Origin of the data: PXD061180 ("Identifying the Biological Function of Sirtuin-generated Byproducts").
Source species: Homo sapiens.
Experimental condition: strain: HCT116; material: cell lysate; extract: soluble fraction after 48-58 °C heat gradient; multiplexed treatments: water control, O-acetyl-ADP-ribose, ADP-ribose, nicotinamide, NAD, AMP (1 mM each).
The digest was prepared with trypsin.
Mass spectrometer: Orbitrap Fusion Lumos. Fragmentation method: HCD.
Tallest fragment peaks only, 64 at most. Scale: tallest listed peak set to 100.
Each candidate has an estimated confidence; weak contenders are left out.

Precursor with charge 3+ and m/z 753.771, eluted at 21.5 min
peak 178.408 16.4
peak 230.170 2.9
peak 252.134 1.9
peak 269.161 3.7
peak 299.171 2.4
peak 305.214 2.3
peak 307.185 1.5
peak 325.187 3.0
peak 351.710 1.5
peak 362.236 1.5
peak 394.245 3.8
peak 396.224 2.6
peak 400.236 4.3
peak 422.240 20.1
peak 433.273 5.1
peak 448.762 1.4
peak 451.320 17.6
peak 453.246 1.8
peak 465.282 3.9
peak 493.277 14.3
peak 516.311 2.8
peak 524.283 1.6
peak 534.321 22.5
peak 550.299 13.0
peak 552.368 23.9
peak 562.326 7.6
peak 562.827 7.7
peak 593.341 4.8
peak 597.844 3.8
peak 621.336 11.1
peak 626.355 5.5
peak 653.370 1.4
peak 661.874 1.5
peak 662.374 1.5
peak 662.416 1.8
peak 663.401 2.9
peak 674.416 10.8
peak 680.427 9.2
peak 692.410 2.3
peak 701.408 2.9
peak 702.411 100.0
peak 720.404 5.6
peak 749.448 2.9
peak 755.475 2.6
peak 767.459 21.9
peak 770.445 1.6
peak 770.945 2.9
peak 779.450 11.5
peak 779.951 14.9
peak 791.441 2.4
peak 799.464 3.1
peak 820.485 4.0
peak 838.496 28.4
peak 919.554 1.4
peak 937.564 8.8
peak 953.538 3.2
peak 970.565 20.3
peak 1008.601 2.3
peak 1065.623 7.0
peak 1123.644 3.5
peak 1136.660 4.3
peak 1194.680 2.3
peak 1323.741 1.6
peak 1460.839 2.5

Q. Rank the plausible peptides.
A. [TMTpro]-GATPAPPGK[Acetyl]AGAVASQTK[TMTpro] (0.90)

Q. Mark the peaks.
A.
m/z 451.320: y1 +K[TMTpro]
m/z 552.368: y2 +T
m/z 680.427: y3 +Q
m/z 767.459: y4 +S
m/z 838.496: y5 +A
m/z 937.564: y6 +V
m/z 1008.601: y7 +A
m/z 1065.623: y8 +G
m/z 1136.660: y9 +A
m/z 1460.839: y12 +PGK[Acetyl]
m/z 779.450: y13(2+) +P
m/z 362.236: b1 +[TMTpro]-G
m/z 433.273: b2 +A
m/z 534.321: b3 +T
m/z 702.411: b5 +PA
m/z 799.464: b6 +P
m/z 953.538: b8 +PG
m/z 1123.644: b9 +K[Acetyl]
m/z 562.326: b9(2+)
m/z 1194.680: b10 +A
m/z 597.844: b10(2+)
m/z 626.355: b11(2+) +G
m/z 661.874: b12(2+) +A
m/z 662.416: y3-H2O
m/z 663.401: y3-NH3
m/z 749.448: y4-H2O
m/z 820.485: y5-H2O
m/z 919.554: y6-H2O
m/z 770.445: y13-H2O(2+)
m/z 516.311: b3-H2O
m/z 674.416: a5
m/z 252.134: internal PPG
m/z 299.171: internal GK[Acetyl]A
m/z 325.187: internal PGK[Acetyl]
m/z 396.224: internal PGK[Acetyl]A
m/z 422.240: internal PPGK[Acetyl]
m/z 453.246: internal PGK[Acetyl]AG
m/z 493.277: internal PPGK[Acetyl]A
m/z 524.283: internal PGK[Acetyl]AGA
m/z 550.299: internal PPGK[Acetyl]AG
m/z 305.214: cleaved tag
m/z 562.827: b9(2+)+i
m/z 662.374: b12(2+)+i
m/z 770.945: y13-H2O(2+)+i
m/z 779.951: y13(2+)+i

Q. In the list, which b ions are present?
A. b1, b2, b3, b5, b6, b8, b9, b10, b11 and b12.

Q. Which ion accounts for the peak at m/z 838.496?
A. At m/z 838.496 the ion is y5, which denotes the last 5 residues (ASQTK), charge 1+.